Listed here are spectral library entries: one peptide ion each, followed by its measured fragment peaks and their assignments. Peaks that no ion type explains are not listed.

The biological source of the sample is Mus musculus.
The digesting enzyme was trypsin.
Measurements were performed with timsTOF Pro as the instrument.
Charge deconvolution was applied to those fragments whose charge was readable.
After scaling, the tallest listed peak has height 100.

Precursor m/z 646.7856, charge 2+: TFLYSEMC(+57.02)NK
931.36, 100 "y7"
768.30, 87 "y6"
1044.45, 67 "y8"
552.22, 29 "y4"
421.18, 23 "y3"
681.27, 22 "y5"
221.13, 19 "a2"
249.12, 14 "b2"
362.21, 10 "b3"
914.35, 10 "y7-NH3"
1027.43, 8 "y8-NH3"
404.16, 7 "y3-NH3"
380.14, 6 "YSE internal"
751.28, 6 "y6-NH3"
511.18, 4 "YSEM internal"
261.15, 4 "y2"
362.13, 4 "YSE-H2O internal"
535.20, 4 "y4-NH3"
348.12, 4 "SEM internal"
493.23, 4 "LYSE internal"
508.15, 3 "SEMC(+57.02) internal"
913.35, 3 "y7-H2O"
663.26, 3 "y5-H2O"
403.17, 3 "y3-H2O"
344.19, 2 "b3-H2O"
1191.52, 2 "y9"
249.16, 2 "LY-CO internal"
277.15, 2 "LY internal"
292.08, 2 "MC(+57.02) internal"
Est. probability: 99%

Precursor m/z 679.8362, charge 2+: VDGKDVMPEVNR
727.36, 100 "b7-H2O"
614.32, 71 "b6"
745.36, 63 "b7"
959.45, 50 "y8"
630.30, 26 "y11²⁺"
844.43, 26 "y7"
1144.57, 13 "y10"
515.24, 12 "b5"
497.23, 8 "b5-H2O"
400.22, 6 "b4"
301.15, 6 "DGK internal"
596.30, 5 "b6-H2O"
416.17, 4 "DGKD internal"
586.32, 4 "a6"
1087.55, 4 "y9"
388.23, 4 "y3"
289.16, 2 "y2"
Est. probability: 99%